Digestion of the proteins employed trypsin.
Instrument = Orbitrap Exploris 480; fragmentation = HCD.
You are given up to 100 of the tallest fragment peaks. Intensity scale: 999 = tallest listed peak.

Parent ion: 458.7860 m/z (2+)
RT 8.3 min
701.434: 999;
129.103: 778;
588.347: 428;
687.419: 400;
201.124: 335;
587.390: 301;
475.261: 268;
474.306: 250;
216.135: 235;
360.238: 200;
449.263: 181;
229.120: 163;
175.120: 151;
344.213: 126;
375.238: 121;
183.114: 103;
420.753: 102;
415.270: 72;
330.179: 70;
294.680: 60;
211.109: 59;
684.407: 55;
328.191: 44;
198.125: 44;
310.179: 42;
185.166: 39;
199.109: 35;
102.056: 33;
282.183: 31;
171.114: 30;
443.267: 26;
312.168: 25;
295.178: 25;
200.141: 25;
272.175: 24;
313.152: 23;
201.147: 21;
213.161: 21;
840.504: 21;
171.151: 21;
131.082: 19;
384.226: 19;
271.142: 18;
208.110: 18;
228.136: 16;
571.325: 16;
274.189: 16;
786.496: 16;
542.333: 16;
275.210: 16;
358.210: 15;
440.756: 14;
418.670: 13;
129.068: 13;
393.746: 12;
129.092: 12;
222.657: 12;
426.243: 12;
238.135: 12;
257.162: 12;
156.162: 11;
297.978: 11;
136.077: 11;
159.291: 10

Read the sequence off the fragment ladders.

The precursor at m/z 458.7860, charge 2+, has a neutral mass of 915.557 Da.

y series, read from the C-terminus, starting from water plus a proton (19.018):
y1 175.120: +156.102 = R
y2 274.189: +99.069 = V
y3 375.238: +101.049 = T
y4 474.306: +99.068 = V
y5 587.390: +113.084 = L/I
y6 701.434: +114.044 = N
The gap from the last y ion to the whole peptide (MH+) is 215.13, which corresponds to a gap that may be K + S (this step gives no order)

b series from the N-terminal end, starting value H+ (1.007):
b2 216.135: +215.128 = a gap that may be K + S (this step gives no order)
b3 330.179: +114.044 = N
b4 443.267: +113.088 = L/I
b5 542.333: +99.066 = V
Last b ion to whole peptide (MH+, less water): 356.22 = unidentified residues

So far the sequence reads (215.128 Da)NLVTVR, with masses in place of the unread parts. Read L as L or I.

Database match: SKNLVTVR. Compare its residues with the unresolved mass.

The gap of 215.128 is SK, calculated 215.127.
Peptide mass: 915.550 Da (calculated).

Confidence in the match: confident, 99%
Marked peaks:
  701.434 y6
  587.390 y5
  474.306 y4
  216.135 b2
  175.120 y1
  375.238 y3
  415.270 y7^2+
  330.179 b3
  684.407 y6-NH3
  198.125 b2-H2O
  199.109 b2-NH3
  443.267 b4
  312.168 b3-H2O
  313.152 b3-NH3
  274.189 y2
  542.333 b5
  358.210 y3-NH3
  257.162 y2-NH3
Apparently also in the isolation window: EVVLDGKR/2 at m/z 458.27, with b2 229.120, b3 328.191, y3 360.238, y5 588.347, y6 687.419